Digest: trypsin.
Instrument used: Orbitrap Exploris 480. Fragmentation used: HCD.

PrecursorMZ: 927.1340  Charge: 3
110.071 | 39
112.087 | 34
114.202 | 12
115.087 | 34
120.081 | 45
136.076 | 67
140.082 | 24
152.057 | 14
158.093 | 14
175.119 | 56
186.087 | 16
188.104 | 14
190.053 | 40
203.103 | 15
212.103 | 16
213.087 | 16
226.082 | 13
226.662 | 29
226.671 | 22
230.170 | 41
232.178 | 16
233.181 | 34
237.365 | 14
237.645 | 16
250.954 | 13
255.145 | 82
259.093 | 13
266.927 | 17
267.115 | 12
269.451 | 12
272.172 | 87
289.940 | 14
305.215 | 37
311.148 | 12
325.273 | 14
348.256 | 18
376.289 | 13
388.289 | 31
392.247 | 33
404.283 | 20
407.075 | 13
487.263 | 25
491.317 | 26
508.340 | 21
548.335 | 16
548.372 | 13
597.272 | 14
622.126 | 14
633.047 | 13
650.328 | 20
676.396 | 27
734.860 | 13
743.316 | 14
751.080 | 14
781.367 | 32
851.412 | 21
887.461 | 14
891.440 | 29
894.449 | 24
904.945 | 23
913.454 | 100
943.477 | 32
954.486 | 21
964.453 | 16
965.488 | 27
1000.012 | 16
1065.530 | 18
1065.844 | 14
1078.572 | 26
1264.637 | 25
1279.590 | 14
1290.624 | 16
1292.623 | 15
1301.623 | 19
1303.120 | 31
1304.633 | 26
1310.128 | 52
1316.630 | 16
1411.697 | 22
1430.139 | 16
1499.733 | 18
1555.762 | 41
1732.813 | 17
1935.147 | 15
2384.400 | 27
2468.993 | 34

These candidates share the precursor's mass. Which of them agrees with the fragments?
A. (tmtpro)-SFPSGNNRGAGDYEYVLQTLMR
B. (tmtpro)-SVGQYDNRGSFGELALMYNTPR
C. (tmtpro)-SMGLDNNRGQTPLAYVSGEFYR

(tmtpro)-SVGQYDNRGSFGELALMYNTPR, labeled B. The number of matched b and y ions is 5 for A, 21 for B and 3 for C.

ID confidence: near certain, 99%
Marked peaks:
* 175.119 = y(1)
* 272.172 = y(2)
* 487.263 = y(4)
* 650.328 = y(5)
* 781.367 = y(6)
* 894.449 = y(7)
* 965.488 = y(8)
* 1078.572 = y(9)
* 1264.637 = y(11)
* 1411.697 = y(12)
* 1555.762 = y(14)
* 913.454 = y(16)++
* 392.247 = b(1)
* 491.317 = b(2)
* 548.335 = b(3)
* 676.396 = b(4)
* 954.486 = b(6)
* 851.412 = b(13)++
* 943.477 = b(15)++
* 1000.012 = b(16)++
* 1065.530 = b(17)++
* 158.093 = y(1)-NH3
* 255.145 = y(2)-NH3
* 904.945 = y(16)-NH3++
* 186.087 = internal-GQ
* 112.087 = immonium R-NH3
* 120.081 = immonium F
* 136.076 = immonium Y
* 305.215 = tag ion